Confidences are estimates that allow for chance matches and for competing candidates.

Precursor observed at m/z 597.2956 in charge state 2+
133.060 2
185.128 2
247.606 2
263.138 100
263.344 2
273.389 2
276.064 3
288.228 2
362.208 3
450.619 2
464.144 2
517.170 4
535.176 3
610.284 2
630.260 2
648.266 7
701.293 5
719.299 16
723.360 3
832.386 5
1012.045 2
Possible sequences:
1. DC(+57.02)TSALALVPF (confident, 99%)
Modified residues: carbamidomethylation on C2
Molecular formula: C53H84N12O17S
Theoretical neutral mass: 1192.5798 Da
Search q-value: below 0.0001
Protein: Mitochondrial import receptor subunit TOM34 (TOMM34, Q15785)
Position in protein: 73-83
Organism: Homo sapiens
Observed mass: 1192.577 Da
Ion assignments:
* 263.138 = y2
* 362.208 = y3
* 276.064 = b2
* 464.144 = b4
* 535.176 = b5
* 648.266 = b6
* 719.299 = b7
* 832.386 = b8
* 517.170 = b5-H2O
* 630.260 = b6-H2O
* 701.293 = b7-H2O
* 185.128 = int(AL)

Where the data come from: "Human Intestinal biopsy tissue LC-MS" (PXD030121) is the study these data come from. Sample source (organism): Homo sapiens. Proteolytic enzyme: trypsin. MS/MS on Orbitrap Exploris 480, fragmentation by HCD.